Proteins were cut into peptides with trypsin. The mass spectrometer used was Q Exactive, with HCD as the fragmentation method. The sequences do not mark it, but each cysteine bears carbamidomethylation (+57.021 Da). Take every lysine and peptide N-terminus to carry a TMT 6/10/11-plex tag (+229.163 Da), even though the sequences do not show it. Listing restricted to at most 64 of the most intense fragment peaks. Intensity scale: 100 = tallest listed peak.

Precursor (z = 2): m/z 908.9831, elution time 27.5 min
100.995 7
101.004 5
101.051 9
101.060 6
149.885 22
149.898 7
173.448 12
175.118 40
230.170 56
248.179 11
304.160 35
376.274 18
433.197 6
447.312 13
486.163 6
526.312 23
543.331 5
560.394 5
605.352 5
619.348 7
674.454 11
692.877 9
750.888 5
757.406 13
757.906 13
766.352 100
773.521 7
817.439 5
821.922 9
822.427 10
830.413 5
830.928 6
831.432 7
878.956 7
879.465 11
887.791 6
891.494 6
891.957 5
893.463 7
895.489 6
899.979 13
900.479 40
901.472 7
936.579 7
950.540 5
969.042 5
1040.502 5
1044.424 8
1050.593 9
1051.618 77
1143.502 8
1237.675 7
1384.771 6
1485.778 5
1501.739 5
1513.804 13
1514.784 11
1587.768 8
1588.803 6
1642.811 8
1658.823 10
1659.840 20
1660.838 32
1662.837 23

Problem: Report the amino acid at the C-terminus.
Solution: Arginine, written R.

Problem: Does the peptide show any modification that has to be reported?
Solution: No reportable modification.

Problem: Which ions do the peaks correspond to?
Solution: 175.12: y1 | 304.16: y2 | 433.20: y3 | 766.35: y5 | 1044.42: y7 | 1143.50: y8 | 750.89: y9²⁺ | 674.45: b2 | 773.52: b3 | 936.58: b4 | 1051.62: b5 | 526.31: b5²⁺ | 1237.68: b6 | 619.35: b6²⁺ | 1384.77: b7 | 692.88: b7²⁺ | 1513.80: b8 | 757.41: b8²⁺ | 1642.81: b9 | 821.92: b9²⁺ | 899.98: p-H2O²⁺ | 900.48: p-NH3²⁺ | 230.17: intact tag | 757.91: b8²⁺+i | 822.43: b9²⁺+i

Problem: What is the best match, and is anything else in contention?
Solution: SKVYDWFEER
Estimated confidence: near certain, 99%
Also possible: none close